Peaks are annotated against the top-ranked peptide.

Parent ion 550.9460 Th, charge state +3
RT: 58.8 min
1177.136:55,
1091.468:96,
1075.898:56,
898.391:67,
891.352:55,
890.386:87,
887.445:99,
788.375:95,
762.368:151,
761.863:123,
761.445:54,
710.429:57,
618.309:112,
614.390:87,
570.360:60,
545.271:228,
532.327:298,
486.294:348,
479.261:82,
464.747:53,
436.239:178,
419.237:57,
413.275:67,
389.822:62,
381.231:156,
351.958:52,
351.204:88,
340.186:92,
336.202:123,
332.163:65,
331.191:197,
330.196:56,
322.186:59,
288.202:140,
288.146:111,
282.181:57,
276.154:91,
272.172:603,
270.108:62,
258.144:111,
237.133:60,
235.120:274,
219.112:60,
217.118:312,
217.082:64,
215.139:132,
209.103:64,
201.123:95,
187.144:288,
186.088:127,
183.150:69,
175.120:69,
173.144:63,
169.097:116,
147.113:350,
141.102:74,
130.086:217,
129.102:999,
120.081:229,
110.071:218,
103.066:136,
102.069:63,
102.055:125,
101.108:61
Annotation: 129.102 is y1-H2O, 147.113 is y1, 486.294 is y4, 120.081 is imm. F, 545.271 is precursor-NH3³⁺, 130.086 is y1-NH3, 381.231 is y6²⁺, 762.368 is y13²⁺ isotope, 102.055 is imm. E, 761.863 is y13²⁺, 618.309 is y10²⁺, 258.144 is y2-H2O, 340.186 is internal PIE, 276.154 is y2, 614.390 is y5, 890.386 is b8, 101.108 is a1, 761.445 is y6
Peptide call: KTDATEEDFKPIEK - confident, 99%
Chemical formula: C72H115N17O27
Calculated mass: 1649.8148 Da
Intensity explained: 40%
Precursor neutral mass: 1649.816 Da
Order not shown by the fragments: T2-A4, T5-D8, P11-I12

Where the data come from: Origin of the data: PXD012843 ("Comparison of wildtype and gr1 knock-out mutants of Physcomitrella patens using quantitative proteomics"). Source species: Physcomitrium patens. Conditions of this sample: material: protonema; treatment: high light; time: 1 h; mixed genotypes: wild type background (plastid roGFP2 sensor line) and gr1 knockout. Enzyme used for proteolysis: trypsin. The mass spectrometer used was Q Exactive, with HCD as the fragmentation method.